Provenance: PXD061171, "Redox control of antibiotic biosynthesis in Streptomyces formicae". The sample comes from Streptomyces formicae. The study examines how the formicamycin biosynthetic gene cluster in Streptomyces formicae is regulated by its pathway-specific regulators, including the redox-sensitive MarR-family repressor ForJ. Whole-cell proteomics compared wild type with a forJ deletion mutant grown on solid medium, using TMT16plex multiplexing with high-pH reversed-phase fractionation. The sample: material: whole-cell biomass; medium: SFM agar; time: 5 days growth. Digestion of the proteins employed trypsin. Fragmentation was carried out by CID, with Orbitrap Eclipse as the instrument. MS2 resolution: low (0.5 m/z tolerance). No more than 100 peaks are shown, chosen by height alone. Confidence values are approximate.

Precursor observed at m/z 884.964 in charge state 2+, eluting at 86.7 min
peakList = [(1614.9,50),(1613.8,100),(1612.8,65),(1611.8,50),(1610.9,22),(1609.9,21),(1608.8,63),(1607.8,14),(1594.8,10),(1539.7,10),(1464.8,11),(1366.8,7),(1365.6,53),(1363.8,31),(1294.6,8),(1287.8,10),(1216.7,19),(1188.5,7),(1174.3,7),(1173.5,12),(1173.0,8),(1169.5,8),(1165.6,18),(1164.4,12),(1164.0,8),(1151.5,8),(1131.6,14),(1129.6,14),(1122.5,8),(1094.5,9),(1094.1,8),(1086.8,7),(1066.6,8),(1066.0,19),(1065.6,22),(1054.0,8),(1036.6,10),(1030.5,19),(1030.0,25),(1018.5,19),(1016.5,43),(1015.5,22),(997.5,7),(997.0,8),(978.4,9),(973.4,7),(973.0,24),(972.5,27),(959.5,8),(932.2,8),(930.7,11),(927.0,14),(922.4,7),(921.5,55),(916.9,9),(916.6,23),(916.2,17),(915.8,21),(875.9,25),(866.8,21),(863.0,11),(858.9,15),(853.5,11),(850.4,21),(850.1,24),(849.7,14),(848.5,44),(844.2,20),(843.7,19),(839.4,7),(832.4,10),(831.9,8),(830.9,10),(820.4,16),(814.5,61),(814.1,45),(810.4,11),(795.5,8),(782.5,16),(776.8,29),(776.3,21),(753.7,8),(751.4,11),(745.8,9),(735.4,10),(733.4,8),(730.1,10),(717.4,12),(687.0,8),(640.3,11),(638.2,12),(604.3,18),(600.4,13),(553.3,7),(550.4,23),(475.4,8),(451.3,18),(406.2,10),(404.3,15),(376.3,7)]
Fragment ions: 638.2 [y5]; 751.4 [y6]; 850.4 [y7]; 921.5 [y8]; 1036.6 [y9]; 1165.6 [y10]; 1294.6 [y11]; 1365.6 [y12]; 404.3 [b1]; 475.4 [b2]; 604.3 [b3]; 733.4 [b4]; 848.5 [b5]; 1018.5 [b7]; 1131.6 [b8]; 1188.5 [b9]; 1287.8 [b10]; 1594.8 [b12]; 820.4 [a5]; 875.9 [prec-H2O++]; 849.7 [b5 isotope]; 922.4 [y8 isotope]; 1366.8 [y12 isotope]
Leading candidate: (tmtpro)-VAEEDAVLGVFC(cam)R (confidence 0.99)
Chemical formula: C71[13C]7H126N18[15N]2O24S
Calculated monoisotopic mass: 1767.9150 Da
Matched intensity: 22%
Cleavages seen: 11 of 12
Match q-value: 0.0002
From protein: Enoyl-CoA hydratase (KY5_1887c, A0A291Q5Y6)
Organism: Streptomyces formicae
Stretches of unproven order: F11-C12